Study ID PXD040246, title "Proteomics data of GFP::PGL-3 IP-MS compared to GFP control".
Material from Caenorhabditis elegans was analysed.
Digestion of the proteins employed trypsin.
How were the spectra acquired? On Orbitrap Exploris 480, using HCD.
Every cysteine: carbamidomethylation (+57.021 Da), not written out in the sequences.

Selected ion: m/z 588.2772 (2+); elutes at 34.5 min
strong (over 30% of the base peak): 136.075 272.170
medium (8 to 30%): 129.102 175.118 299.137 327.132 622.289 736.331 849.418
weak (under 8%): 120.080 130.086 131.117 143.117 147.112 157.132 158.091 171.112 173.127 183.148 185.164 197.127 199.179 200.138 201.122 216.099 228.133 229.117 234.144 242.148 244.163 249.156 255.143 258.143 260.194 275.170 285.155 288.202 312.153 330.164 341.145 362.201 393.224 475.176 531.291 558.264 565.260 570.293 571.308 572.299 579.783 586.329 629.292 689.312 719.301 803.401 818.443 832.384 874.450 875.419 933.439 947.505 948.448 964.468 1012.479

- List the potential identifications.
  YYLNGGDAFR, very strong

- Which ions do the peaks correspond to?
  - Imm-F, 120.080
- Imm-Y, 136.075
- y1-NH3, 158.091
- y1, 175.118
- int(LNG), 285.155
- a2, 299.137
- b2, 327.132
- y3, 393.224
- y6, 622.289
- y7-NH3, 719.301
- y7, 736.331
- y8-NH3, 832.384
- y8, 849.418
- y9, 1012.479

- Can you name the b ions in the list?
  b2.

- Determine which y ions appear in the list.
  y1, y3, y6, y7, y8 and y9.